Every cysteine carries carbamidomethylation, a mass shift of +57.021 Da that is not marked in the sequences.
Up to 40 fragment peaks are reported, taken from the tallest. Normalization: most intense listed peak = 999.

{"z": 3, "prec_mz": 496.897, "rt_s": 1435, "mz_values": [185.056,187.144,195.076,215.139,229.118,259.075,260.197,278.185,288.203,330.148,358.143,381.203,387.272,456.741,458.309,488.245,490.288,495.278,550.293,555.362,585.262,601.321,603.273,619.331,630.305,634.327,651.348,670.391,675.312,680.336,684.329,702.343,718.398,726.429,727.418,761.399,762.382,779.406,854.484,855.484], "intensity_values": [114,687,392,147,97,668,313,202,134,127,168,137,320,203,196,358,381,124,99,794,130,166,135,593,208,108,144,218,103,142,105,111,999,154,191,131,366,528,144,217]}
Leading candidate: DNCDEGKDPAVIR
How sure: 99%
Other candidates: nothing close
Mods: only the fixed ones
Elemental formula: C59H97N19O24S
Matched intensity: 21%
Bonds covered: 7 of 12
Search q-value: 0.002
Taxon: Homo sapiens
Termini: one end was not made by the enzyme
Stretches of unproven order: D1-N2, D4-K7, I12-R13
Peak annotations:
mz,ion
555.362,y5
387.272,y3
670.391,y6
630.305,y11++
278.185,y5++
458.309,y4
288.203,y2
550.293,y10++

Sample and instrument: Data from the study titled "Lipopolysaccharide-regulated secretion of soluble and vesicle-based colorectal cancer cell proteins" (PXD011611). Sample organism: Homo sapiens. Enzyme: trypsin. The peptide ions were fragmented by HCD; the mass spectrometer was Q Exactive.